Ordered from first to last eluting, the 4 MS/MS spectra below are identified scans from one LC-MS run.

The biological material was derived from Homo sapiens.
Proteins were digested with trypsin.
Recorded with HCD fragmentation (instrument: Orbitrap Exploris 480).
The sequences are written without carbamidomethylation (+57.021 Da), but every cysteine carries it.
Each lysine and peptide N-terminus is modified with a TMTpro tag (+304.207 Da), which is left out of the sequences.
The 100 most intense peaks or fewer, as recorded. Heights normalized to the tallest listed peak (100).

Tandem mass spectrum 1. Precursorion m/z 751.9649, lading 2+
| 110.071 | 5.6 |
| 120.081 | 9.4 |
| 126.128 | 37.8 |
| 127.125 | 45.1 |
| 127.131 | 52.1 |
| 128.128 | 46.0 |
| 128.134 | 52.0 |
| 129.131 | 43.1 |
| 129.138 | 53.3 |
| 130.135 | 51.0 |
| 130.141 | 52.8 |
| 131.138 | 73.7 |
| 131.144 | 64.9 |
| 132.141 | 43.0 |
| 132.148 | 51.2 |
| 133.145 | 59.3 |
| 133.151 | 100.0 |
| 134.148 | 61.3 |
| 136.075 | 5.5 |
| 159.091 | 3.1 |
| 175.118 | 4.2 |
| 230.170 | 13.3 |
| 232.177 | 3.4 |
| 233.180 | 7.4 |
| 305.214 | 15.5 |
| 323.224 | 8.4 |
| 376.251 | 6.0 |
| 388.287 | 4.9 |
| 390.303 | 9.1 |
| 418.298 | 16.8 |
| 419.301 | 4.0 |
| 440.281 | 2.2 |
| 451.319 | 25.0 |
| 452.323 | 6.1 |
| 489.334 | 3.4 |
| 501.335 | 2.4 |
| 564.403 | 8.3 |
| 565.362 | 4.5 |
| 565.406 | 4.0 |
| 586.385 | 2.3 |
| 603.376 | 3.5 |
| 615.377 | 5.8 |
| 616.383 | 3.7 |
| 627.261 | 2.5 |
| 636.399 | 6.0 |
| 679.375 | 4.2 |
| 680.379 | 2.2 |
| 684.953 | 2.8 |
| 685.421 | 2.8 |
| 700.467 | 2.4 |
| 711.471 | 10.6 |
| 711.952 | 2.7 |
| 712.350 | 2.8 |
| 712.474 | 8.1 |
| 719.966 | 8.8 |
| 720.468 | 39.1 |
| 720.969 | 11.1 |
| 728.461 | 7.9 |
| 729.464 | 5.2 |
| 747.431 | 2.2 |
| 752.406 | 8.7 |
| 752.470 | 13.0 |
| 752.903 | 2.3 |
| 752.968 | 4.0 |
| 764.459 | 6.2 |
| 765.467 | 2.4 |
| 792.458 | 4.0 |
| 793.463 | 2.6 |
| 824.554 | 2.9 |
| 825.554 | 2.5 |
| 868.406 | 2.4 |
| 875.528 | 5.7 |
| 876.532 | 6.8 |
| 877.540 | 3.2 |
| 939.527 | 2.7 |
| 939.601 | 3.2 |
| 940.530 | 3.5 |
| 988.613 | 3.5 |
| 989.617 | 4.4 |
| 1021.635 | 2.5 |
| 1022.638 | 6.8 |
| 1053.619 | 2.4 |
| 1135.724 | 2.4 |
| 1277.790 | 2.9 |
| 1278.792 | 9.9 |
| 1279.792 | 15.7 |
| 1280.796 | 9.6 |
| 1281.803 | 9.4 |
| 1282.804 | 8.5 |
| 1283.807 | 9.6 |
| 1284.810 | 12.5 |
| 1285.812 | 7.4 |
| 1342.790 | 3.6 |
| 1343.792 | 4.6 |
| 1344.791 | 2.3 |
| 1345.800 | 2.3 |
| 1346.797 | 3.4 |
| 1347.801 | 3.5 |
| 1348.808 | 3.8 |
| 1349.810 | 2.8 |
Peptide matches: {"LM(ox)NIFLK": "99%"}
Calculated monoisotopic mass: 1501.9188 Da; Protein match: Complement C3 (C3, P01024); Species: Homo sapiens
Fragment annotation: immonium F 120.08, reporter ion 126.13, reporter ion 127.13, reporter ion 127.13, reporter ion 128.13, reporter ion 128.13, reporter ion 129.13, reporter ion 129.14, reporter ion 130.14, reporter ion 130.14, reporter ion 131.14, reporter ion 131.14, reporter ion 132.14, reporter ion 132.15, reporter ion 133.15, reporter ion 133.15, reporter ion 134.15, whole tag 305.21, a1 390.30, b1 418.30, b1 13C 419.30, y1 451.32, y1 13C 452.32, b2-CH4SO 501.34, y2 564.40, y2 13C 565.41, b3-CH4SO 615.38, b3-CH4SO 13C 616.38, b3 679.38, b3 13C 680.38, y3 711.47, y3 13C 712.47, prec-CH4SO(2+) 719.97, b4-CH4SO 728.46, b4-CH4SO 13C 729.46, a4 764.46, a4 13C 765.47, b4 792.46, b4 13C 793.46, y4 824.55, y4 13C 825.55, b5-CH4SO 875.53, b5 939.53, b6-CH4SO 988.61, y6-CH4SO 1021.64

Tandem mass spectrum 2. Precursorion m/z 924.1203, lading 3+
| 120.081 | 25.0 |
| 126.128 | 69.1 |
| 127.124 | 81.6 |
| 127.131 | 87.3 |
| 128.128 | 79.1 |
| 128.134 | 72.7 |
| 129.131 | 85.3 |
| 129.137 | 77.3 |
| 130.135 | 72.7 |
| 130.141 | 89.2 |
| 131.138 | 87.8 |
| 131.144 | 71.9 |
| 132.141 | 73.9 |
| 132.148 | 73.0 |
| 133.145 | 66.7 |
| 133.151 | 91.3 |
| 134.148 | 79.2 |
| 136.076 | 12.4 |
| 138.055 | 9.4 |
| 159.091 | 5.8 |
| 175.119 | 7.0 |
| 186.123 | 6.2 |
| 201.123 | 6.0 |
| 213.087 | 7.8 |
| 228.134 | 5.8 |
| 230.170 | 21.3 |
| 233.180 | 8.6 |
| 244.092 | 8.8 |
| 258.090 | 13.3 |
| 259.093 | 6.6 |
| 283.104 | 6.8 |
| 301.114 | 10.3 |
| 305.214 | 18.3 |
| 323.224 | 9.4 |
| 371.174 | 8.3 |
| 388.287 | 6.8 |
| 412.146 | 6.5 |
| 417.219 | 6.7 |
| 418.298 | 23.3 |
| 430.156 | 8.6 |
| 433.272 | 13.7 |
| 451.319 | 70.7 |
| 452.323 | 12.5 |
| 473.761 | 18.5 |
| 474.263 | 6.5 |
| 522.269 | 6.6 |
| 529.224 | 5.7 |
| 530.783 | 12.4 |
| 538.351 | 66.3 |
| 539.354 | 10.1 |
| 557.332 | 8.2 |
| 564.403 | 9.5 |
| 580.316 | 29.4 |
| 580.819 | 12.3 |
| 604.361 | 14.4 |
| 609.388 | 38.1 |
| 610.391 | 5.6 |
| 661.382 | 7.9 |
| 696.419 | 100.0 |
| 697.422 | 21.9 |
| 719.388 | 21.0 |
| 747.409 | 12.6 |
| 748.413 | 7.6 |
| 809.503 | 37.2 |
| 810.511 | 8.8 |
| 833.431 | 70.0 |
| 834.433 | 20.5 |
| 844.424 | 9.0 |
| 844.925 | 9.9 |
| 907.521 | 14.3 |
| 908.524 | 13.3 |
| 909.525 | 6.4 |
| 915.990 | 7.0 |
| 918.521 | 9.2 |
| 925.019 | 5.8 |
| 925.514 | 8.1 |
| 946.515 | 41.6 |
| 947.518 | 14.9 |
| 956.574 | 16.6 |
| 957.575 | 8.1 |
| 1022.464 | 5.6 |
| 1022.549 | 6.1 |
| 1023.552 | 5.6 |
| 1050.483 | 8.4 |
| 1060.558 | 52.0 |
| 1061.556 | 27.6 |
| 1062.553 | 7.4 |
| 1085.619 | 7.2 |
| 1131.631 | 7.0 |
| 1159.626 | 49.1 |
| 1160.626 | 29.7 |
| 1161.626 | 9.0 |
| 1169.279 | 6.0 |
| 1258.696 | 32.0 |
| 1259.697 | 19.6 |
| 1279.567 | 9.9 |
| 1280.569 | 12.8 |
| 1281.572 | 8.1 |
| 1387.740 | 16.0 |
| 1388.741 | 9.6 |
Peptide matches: {"QWQCDQEPCLVDPDMIK": "90%"}
Calculated monoisotopic mass: 2769.3421 Da; Protein match: Tubulointerstitial nephritis antigen-like (TINAGL1, Q9GZM7); Species: Homo sapiens
Fragment annotation: reporter ion 126.13, reporter ion 127.12, reporter ion 127.13, reporter ion 128.13, reporter ion 128.13, reporter ion 129.13, reporter ion 129.14, reporter ion 130.14, reporter ion 130.14, reporter ion 131.14, reporter ion 131.14, reporter ion 132.14, reporter ion 132.15, reporter ion 133.15, reporter ion 133.15, reporter ion 134.15, immonium W 159.09, whole tag 305.21, b1 433.27, y1 451.32, y1 13C 452.32, y2 564.40, b3 747.41, b3 13C 748.41, y5 907.52, y5 13C 908.52, y5 13C2 909.53, b5 1022.46, y6 1022.55, y6 13C 1023.55, b7 1279.57, b7 13C 1280.57, b7 13C2 1281.57

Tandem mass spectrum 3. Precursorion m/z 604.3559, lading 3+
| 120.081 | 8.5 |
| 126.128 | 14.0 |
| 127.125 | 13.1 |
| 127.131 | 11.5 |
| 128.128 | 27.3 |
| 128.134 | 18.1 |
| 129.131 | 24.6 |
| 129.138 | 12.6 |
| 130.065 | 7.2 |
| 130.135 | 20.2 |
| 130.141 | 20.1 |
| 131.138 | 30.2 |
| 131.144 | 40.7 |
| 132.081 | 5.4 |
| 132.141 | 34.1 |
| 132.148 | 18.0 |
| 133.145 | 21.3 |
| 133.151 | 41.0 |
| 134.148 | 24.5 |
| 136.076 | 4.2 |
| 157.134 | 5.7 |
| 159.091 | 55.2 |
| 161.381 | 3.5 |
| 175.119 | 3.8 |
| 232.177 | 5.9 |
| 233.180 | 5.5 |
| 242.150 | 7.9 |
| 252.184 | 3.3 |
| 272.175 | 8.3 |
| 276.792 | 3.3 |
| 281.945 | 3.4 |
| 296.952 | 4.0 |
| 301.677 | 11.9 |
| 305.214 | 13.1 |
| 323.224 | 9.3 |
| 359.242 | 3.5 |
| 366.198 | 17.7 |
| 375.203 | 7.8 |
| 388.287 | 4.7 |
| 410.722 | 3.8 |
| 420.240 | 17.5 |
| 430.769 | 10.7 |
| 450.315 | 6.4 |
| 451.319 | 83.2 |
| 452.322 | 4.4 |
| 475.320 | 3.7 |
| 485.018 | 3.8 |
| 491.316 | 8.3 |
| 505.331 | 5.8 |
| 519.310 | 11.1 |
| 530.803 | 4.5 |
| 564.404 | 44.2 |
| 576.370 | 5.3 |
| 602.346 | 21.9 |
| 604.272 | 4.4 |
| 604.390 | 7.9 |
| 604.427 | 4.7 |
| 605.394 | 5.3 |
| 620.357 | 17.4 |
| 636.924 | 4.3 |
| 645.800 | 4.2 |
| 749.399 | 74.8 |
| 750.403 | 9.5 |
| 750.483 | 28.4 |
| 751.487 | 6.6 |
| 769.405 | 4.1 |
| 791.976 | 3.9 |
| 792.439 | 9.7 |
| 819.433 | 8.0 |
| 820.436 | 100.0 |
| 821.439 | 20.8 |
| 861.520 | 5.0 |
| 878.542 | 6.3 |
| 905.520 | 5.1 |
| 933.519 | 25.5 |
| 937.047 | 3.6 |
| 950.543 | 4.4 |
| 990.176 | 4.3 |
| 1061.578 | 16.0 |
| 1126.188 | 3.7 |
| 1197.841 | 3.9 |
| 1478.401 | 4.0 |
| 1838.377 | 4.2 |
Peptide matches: {"DVTEAIQWIK": "99%"}
Calculated monoisotopic mass: 1810.0486 Da; Protein match: Spectrin alpha chain, erythrocytic 1 (SPTA1, P02549); Species: Homo sapiens
Fragment annotation: reporter ion 126.13, reporter ion 127.13, reporter ion 127.13, reporter ion 128.13, reporter ion 128.13, reporter ion 129.13, reporter ion 129.14, reporter ion 130.14, reporter ion 130.14, reporter ion 131.14, reporter ion 131.14, reporter ion 132.14, reporter ion 132.15, reporter ion 133.15, reporter ion 133.15, reporter ion 134.15, immonium W 159.09, internal IQ 242.15, whole tag 305.21, b1 420.24, y1 451.32, y1 13C 452.32, a2 491.32, b2 519.31, y2 564.40, b3-H2O 602.35, b3 620.36, b4 749.40, b4 13C 750.40, y3 750.48, y3 13C 751.49, a5 792.44, b5 820.44, b5 13C 821.44, y4-NH3 861.52, y4 878.54, a6 905.52, b6 933.52, b7 1061.58

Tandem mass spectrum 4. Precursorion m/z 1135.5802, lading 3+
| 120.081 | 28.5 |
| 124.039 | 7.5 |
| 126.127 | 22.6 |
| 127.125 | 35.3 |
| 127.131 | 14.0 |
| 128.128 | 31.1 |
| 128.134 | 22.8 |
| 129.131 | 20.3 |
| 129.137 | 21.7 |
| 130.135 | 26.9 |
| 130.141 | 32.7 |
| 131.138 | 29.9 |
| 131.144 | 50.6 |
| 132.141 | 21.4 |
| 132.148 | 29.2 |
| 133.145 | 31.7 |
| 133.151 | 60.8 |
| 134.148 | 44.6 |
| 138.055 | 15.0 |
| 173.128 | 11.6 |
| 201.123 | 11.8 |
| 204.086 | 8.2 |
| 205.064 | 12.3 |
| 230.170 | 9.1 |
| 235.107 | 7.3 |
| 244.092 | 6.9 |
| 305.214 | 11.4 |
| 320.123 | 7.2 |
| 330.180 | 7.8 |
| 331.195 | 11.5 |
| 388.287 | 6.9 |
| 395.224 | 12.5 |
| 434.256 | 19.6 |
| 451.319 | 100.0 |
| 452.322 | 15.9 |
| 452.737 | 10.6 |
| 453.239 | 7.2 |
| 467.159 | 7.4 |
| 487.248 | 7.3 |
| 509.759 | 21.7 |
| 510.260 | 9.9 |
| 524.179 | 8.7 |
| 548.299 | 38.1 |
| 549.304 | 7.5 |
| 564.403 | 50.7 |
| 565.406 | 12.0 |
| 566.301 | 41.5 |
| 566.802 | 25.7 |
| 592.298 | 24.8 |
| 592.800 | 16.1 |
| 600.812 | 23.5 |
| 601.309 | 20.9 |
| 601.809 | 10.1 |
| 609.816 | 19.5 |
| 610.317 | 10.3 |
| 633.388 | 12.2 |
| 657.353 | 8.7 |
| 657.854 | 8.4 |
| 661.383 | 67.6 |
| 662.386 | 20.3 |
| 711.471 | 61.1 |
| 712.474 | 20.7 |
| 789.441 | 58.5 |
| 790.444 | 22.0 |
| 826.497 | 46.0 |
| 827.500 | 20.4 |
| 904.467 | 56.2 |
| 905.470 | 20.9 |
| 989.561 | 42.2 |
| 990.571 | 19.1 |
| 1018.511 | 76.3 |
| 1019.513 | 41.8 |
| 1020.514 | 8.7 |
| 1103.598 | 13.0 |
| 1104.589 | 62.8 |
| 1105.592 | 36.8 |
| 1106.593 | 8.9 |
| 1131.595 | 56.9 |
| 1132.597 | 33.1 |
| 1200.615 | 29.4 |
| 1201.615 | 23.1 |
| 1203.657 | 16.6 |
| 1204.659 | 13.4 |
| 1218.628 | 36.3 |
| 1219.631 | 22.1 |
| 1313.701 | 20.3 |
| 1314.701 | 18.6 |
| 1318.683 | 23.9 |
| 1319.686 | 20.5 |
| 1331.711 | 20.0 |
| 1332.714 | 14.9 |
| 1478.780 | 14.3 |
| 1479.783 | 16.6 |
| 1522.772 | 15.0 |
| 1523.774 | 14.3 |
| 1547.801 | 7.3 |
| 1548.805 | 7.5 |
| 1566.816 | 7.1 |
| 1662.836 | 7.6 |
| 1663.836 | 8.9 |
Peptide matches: {"ENIQDNISLFSLGM(ox)GFDVDYDFLK": "99%"}
Calculated monoisotopic mass: 3403.7143 Da; Protein match: Inter-alpha-trypsin inhibitor heavy chain H2 (ITIH2, P19823); Species: Homo sapiens
Fragment annotation: immonium F 120.08, reporter ion 126.13, reporter ion 127.13, reporter ion 127.13, reporter ion 128.13, reporter ion 128.13, reporter ion 129.13, reporter ion 129.14, reporter ion 130.14, reporter ion 130.14, reporter ion 131.14, reporter ion 131.14, reporter ion 132.14, reporter ion 132.15, reporter ion 133.15, reporter ion 133.15, reporter ion 134.15, internal IS-CO 173.13, internal IS 201.12, internal GM(ox) 205.06, internal FS 235.11, internal QD 244.09, whole tag 305.21, internal GFD 320.12, b1 434.26, y1 451.32, y1 13C 452.32, internal M(ox)GFD 467.16, b2 548.30, b2 13C 549.30, y2 564.40, y2 13C 565.41, a3 633.39, b3 661.38, b3 13C 662.39, y3 711.47, y3 13C 712.47, b4 789.44, b4 13C 790.44, y4 826.50, y4 13C 827.50, b5 904.47, b5 13C 905.47, y5 989.56, y5 13C 990.57, b6 1018.51, b6 13C 1019.51, b6 13C2 1020.51, a7 1103.60, y6 1104.59, y6 13C 1105.59, y6 13C2 1106.59, b7 1131.60, b7 13C 1132.60, b8-H2O 1200.62, b8-H2O 13C 1201.62, y7 1203.66, y7 13C 1204.66, b8 1218.63, b8 13C 1219.63, b9-H2O 1313.70, b9-H2O 13C 1314.70, y8 1318.68, y8 13C 1319.69, b9 1331.71, b9 13C 1332.71, b10 1478.78, b10 13C 1479.78, y10 1522.77, y10 13C 1523.77, b11-H2O 1547.80, b11-H2O 13C 1548.81, y12-CH4SO 1662.84, y12-CH4SO 13C 1663.84